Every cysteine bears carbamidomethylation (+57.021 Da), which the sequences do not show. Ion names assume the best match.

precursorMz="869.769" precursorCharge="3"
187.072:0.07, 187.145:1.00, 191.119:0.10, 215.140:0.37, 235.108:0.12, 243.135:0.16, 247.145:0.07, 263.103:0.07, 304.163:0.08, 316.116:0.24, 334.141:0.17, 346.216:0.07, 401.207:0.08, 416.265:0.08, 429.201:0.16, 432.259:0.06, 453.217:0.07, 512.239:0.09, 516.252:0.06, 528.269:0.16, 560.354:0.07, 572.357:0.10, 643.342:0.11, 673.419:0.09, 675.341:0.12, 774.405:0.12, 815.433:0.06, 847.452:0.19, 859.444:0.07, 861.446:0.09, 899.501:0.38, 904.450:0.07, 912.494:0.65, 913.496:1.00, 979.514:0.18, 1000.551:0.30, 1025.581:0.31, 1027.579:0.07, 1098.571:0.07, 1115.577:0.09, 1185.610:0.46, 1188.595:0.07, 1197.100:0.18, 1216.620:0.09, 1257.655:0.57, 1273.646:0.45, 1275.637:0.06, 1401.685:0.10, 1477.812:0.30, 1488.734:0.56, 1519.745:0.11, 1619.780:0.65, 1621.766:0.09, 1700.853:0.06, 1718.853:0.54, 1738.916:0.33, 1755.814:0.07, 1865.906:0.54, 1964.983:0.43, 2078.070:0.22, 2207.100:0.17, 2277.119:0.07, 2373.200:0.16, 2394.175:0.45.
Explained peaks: 187.145 a2, 1619.780 y14, 1488.734 y13, 1718.853 y15, 1865.906 y16, 1273.646 y11, 1964.983 y17, 899.501 y7, 215.140 b2, 1000.551 y8, 316.116 internal-N[Deamidated]AE, 2078.070 y18, 1197.100 y21^2+, 2207.100 y19, 243.135 internal-EI, 429.201 internal-LN[Deamidated]AE, 643.342 b6, 1401.685 y12, 512.239 b5-H2O, 1115.577 y9, 1216.620 y10, 304.163 y2, 401.207 b4, 247.145 internal-VF, 1188.595 b11-H2O, 346.216 internal-VFV, 187.072 internal-N[Deamidated]A, 1700.853 y15-H2O, 432.259 y3
Best match: TLN[Deamidated]AEIVFVMSQGTDTPEQLKER
Certainty: fairly high
Mods: deamidation on N3
Elemental formula: C112H183N29O40S
Bond coverage: 16 of 22
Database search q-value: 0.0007
Observed mass: 2606.285 Da

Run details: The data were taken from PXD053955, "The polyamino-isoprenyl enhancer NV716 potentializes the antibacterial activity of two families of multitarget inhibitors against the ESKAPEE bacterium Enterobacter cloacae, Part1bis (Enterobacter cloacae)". The sample was taken from Enterobacter cloacae. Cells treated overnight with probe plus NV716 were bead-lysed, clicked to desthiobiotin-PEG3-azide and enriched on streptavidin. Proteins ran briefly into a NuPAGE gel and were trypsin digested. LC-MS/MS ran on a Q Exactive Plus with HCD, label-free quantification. Sample conditions: strain: ATCC 23355; material: cell lysate; extract: streptavidin enrichment of click-labelled proteins. The peptides result from digestion with trypsin. The peptides were measured on Q Exactive Plus. Fragments with a clear isotope pattern were recalculated as singly charged ions.